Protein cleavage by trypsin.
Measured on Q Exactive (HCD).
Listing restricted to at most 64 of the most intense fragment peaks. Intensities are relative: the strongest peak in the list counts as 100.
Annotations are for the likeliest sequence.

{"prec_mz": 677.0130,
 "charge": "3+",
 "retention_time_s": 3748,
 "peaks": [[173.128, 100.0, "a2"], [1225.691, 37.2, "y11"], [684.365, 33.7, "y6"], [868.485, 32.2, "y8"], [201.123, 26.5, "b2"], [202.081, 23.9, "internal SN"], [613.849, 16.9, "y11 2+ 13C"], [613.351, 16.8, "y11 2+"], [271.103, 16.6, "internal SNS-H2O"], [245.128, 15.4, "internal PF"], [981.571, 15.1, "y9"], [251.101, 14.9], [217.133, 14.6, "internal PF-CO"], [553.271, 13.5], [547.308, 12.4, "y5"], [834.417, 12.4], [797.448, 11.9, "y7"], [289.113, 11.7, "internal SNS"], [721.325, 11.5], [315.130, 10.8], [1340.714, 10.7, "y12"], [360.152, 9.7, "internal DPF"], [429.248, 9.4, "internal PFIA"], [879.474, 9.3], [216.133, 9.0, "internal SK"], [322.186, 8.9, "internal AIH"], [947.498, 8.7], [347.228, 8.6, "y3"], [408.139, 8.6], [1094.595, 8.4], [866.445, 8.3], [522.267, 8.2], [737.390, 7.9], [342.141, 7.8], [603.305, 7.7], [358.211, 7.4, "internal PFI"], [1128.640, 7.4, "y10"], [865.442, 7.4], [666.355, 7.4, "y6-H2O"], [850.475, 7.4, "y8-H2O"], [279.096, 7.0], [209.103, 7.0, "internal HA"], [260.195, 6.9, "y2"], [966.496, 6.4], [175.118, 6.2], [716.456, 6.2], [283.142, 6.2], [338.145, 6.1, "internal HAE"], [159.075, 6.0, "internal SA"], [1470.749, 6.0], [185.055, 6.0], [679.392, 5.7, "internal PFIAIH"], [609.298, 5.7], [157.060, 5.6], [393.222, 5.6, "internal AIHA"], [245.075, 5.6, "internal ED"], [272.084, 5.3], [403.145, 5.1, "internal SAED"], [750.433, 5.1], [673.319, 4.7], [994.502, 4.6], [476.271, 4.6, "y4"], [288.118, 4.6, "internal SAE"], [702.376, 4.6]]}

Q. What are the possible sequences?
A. SISNSAEDPFIAIHAESKL
Match confidence: 99%
Could also be: none found

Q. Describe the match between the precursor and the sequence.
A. Error +0.4 ppm vs. calculated m/z 677.0127.

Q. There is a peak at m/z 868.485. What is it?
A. m/z 868.485 is identified as y8, representing the last 8 residues (AIHAESKL), charge 1+.

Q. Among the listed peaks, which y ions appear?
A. y2, y3, y4, y5, y6, y7, y8, y9, y10, y11 and y12.